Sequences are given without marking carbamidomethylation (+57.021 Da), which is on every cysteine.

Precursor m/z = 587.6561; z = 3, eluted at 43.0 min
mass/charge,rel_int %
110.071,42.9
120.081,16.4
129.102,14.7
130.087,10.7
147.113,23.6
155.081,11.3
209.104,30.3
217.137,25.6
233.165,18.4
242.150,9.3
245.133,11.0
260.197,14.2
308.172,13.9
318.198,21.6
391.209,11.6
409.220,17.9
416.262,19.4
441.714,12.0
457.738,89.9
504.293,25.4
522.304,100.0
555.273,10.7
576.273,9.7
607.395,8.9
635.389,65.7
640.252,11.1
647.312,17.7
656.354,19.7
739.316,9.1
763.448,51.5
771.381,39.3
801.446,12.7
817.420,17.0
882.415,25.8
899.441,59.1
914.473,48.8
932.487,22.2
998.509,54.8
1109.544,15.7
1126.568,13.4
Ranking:
* HAVTLLQVQDCHVLK, near certain
Elemental formula: C77H129N23O22S
Theoretical neutral mass: 1759.9403 Da
Precursor mass error: +3.5 ppm
Explained intensity: 68%
Backbone bonds with an ion: 11 of 14
Source protein: Large ribosomal subunit protein uL3m (Mrpl3, Q99N95)
Residues the ladder does not order: H1-A2, C11-V13
Peaks accounted for:
522.304 → b(5)
635.389 → b(6)
899.441 → y(7)
998.509 → y(8)
763.448 → b(7)
110.071 → imm. H
771.381 → y(6)
209.104 → b(2)
882.415 → y(7)-NH3
504.293 → b(5)-H2O
147.113 → y(1)
318.198 → b(6)^2
656.354 → y(5)
409.220 → b(4)
1109.544 → y(9)-NH3
129.102 → y(1)-H2O
260.197 → y(2)
308.172 → b(3)
1126.568 → y(9)
441.714 → y(7)-NH3^2
391.209 → b(4)-H2O
130.087 → y(1)-NH3
555.273 → y(9)-NH3^2
242.150 → internal LQ
607.395 → a(6)

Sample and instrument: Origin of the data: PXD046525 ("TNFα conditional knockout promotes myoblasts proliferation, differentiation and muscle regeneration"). Sample species: Mus musculus. The sample: material: primary myoblasts; genotype: floxed control (Tnf flox); time: 2 days differentiation; extract: cytoplasmic protein fraction. Proteins were subjected to digestion with trypsin. The spectra come from Orbitrap Exploris 480, and fragmentation was by HCD.